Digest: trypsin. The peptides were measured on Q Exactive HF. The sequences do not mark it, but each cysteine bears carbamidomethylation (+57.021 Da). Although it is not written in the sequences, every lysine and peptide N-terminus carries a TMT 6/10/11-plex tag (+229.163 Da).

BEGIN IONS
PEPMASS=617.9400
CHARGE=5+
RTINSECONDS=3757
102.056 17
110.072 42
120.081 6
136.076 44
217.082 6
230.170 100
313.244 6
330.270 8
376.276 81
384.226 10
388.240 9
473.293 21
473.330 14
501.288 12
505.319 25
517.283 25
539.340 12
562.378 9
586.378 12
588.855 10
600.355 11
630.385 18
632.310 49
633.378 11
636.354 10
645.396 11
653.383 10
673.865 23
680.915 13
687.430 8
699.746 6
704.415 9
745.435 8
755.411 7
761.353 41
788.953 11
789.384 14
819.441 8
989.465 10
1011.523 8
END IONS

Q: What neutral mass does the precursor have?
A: Result 3084.664 Da; calc: (m/z − 1.00728) × 5.

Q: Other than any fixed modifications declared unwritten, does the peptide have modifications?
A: The answer is no.

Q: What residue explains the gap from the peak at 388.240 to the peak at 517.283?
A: The peaks are 129.043 apart, matching glutamate (E) with residue mass 129.043.

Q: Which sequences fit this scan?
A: {"GTEDELDKYSEALKDAQEK": 0.99}

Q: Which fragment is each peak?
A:
102.056 E immonium
136.076 Y immonium
217.082 internal SE
230.170 tag ion
376.276 y1
388.240 b2
473.293 internal DK
505.319 y2
517.283 b3
586.378 internal LDK
588.855 y6^2
632.310 b4
633.378 y3
636.354 internal DKY
645.396 y7^2
673.865 b8^2
680.915 y8^2
699.746 y12^3
704.415 y4
745.435 y9^2
761.353 b5
788.953 y10^2
819.441 y5
989.465 b7

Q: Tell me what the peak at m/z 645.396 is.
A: m/z 645.396 represents y7^2, namely the last 7 residues (LKDAQEK), charge 2+.